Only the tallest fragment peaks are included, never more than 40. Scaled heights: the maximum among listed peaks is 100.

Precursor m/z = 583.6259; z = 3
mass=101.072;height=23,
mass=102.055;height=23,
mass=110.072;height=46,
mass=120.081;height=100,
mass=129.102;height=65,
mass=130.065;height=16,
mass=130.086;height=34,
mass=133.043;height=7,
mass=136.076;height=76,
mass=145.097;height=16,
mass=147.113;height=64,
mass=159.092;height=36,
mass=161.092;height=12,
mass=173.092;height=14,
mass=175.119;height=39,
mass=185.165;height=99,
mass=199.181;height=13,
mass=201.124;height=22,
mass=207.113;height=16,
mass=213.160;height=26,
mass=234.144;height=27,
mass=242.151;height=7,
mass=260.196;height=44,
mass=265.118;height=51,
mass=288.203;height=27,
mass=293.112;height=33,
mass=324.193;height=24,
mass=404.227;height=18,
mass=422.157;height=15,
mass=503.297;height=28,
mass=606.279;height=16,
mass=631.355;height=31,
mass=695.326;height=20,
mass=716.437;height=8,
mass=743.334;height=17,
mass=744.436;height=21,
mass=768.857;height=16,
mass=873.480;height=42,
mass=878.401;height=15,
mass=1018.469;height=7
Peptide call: IVFSGNLFQHQEDSK [0.99]
PTMs: none
Chemical formula: C78H117N21O25
Calculated monoisotopic mass: 1747.8529 Da
Precursor error: +1.7 ppm
Bonds covered: 7 of 14
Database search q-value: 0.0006
Protein: Protein Niban 2 (NIBAN2, Q96TA1)
Position in protein: 69-83
Protein's organism: Homo sapiens
Observed mass: 1747.856 Da
Residues whose order the peaks leave open: I1-V2, S4-L7, F8-Q9, Q11-D13
Peaks accounted for: 101.072 is immonium Q, 102.055 is immonium E, 110.072 is immonium H, 120.081 is immonium F, 129.102 is y1-H2O, 130.086 is y1-NH3, 147.113 is y1, 185.165 is a2, 213.160 is b2, 234.144 is y2, 606.279 is y5, 695.326 is y12++, 743.334 is y6, 768.857 is y13++, 1018.469 is y8

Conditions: The sample analysed here came from Homo sapiens. Conditions of this sample: material: tumor tissue; clinical group: adamantinomatous craniopharyngioma. Digestion protease: trypsin. Instrument = Q Exactive Plus; fragmentation = HCD.